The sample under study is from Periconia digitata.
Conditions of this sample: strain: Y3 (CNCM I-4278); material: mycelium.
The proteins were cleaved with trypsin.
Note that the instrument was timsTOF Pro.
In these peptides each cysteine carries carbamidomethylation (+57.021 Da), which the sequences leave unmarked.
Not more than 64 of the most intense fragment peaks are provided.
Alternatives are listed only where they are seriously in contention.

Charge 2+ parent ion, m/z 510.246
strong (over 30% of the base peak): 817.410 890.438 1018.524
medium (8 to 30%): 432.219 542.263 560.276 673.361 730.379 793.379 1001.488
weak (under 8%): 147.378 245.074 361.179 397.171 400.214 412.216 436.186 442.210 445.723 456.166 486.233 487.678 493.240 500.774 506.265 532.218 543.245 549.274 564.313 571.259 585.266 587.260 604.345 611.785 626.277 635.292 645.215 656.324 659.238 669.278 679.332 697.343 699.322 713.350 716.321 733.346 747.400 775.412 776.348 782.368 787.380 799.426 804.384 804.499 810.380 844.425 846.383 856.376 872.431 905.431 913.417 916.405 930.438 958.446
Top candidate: AMSGLQADAR
Confidence: 0.99
Elemental formula: C40H70N14O15S | Calculated mass: 1018.4866 Da | Intensity explained: 47% | Protein match: Proteasome subunit alpha type (PDIGIT_LOCUS4193, A0A9W4U7Z7) | Residues: 77-86 | Species: Periconia digitata
Peak assignments: y3+ = 361.179 | y4+ = 432.219 | b5-H2O+ = 442.210 | y5-H2O+ = 542.263 | y5-NH3+ = 543.245 | y5+ = 560.276 | b6-NH3+ = 571.259 | y6-NH3+ = 656.324 | y6+ = 673.361 | y7-NH3+ = 713.350 | y7+ = 730.379 | y8+ = 817.410 | y9-H2O+ = 930.438